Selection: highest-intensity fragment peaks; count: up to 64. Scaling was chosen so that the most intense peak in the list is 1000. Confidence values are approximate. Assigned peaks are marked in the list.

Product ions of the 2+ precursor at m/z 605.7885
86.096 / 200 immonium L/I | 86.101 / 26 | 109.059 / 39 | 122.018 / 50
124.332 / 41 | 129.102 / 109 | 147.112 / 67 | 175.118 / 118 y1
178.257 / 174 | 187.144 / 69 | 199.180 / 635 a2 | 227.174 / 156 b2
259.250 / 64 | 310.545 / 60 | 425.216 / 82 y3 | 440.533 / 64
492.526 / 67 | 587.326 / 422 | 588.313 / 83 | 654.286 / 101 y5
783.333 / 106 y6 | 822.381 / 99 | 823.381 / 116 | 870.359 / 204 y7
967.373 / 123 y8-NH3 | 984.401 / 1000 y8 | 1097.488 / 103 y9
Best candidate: IINSENDYSR
Confidence: 0.99
Modifications: none | Precursor mass error: -0.1 ppm | Share of listed intensity explained: 65% | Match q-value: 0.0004 | Observed mass: 1209.562 Da

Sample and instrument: The sample: organism: Saccharomyces cerevisiae. Digestion was done with trypsin. Dissociation method: HCD.